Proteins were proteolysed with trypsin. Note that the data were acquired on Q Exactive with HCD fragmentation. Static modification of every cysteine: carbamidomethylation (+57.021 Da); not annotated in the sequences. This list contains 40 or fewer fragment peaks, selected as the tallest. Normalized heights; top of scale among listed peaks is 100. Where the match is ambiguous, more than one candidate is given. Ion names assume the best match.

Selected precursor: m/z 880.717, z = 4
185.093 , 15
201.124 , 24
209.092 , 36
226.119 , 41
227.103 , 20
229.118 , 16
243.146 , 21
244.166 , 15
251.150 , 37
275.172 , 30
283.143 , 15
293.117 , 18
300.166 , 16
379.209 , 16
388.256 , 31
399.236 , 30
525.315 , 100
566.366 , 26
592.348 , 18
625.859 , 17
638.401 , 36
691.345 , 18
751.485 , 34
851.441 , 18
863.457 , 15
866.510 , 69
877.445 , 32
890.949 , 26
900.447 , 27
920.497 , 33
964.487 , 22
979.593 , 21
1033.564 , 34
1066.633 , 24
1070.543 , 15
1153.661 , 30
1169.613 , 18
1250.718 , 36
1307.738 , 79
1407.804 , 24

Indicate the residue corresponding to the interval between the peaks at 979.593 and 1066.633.
It works out to 87.040, which fits serine (S) (residue mass 87.032).

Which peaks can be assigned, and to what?
- 275.172: y3
- 388.256: y4
- 525.315: y5
- 638.401: y6
- 751.485: y7
- 866.510: y8
- 979.593: y9
- 1066.633: y10
- 1153.661: y11
- 1250.718: y12
- 625.859: y12^2
- 1307.738: y13
- 243.146: b2
- 300.166: b3
- 399.236: b4
- 691.345: b6
- 877.445: b8
- 890.949: b15^2
- 964.487: b16^2
- 201.124: y2-NH3
- 226.119: b2-NH3
- 283.143: b3-NH3
- 185.093: int PS
- 229.118: int ID
- 251.150: int IH
- 379.209: int HLGA

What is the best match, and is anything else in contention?
NKGVYESVKYIQQENFWVGPSSIDLIHLGAK
Confidence in the match: 99%

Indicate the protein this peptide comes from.
Inactive rhomboid protein 2 (RHBDF2, Q6PJF5), residues 442 to 472.

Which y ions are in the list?
y3, y4, y5, y6, y7, y8, y9, y10, y11, y12 and y13.

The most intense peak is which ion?
Ion: y5. m/z: 525.315. Corresponds to the last 5 residues (HLGAK), charge 1+.